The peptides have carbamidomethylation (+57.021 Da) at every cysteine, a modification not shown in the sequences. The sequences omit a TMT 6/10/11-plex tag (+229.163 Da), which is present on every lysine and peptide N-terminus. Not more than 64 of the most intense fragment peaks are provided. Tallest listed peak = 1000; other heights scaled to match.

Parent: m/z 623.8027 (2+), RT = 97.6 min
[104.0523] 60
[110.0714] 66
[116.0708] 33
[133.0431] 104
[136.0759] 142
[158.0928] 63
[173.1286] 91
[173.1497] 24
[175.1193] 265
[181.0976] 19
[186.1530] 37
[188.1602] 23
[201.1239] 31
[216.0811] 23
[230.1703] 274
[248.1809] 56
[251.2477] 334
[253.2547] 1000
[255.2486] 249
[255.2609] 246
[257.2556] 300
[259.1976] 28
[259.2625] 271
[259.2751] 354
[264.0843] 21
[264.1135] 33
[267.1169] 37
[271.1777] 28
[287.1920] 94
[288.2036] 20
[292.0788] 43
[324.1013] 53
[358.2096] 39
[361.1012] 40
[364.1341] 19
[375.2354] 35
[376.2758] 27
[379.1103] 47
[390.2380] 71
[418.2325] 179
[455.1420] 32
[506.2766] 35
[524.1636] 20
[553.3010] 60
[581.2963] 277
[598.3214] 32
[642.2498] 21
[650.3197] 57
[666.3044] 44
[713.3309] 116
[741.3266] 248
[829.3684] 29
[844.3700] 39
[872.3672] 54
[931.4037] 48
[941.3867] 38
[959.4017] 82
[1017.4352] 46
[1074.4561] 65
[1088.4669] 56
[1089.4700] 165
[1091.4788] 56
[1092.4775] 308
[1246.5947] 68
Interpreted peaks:
mz,ion
175.1193,y1
288.2036,y2
375.2354,y3
506.2766,y4
666.3044,y5
829.3684,y6
287.1920,b1
418.2325,b2
581.2963,b3
741.3266,b4
872.3672,b5
959.4017,b6
158.0928,y1-NH3
271.1777,y2-NH3
358.2096,y3-NH3
941.3867,b6-H2O
259.1976,a1
390.2380,a2
553.3010,a3
713.3309,a4
844.3700,a5
931.4037,a6
1246.5947,parent
361.1012,internal CMS-H2O
379.1103,internal CMS
455.1420,internal MYC
104.0523,immonium M
133.0431,immonium C(cam)
136.0759,immonium Y
230.1703,intact tag
Likeliest peptide: GMYCMSIR
Confidence in the match: 99%
Runners-up: nothing close
Modifications: only the fixed ones
Mass error: +3.0 ppm
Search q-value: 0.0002
Protein: 26S proteasome non-ATPase regulatory subunit 6 (MGAL_10B040323, A0A8B6GPF1)
Location: 19-26
Species: Mytilus galloprovincialis
Order not fixed by the main ion series: none

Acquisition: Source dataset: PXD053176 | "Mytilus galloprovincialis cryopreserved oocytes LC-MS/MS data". The sample material stems from Mytilus galloprovincialis. Experimental condition: material: oocytes; multiplexed conditions: seawater control, DMSO 1.5 M, ethylene glycol 1.5 M, each cryoprotectant with flash freezing or monitored slow freezing; fraction: 6. Protein digestion was performed with trypsin. Data acquired on LTQ Orbitrap Elite.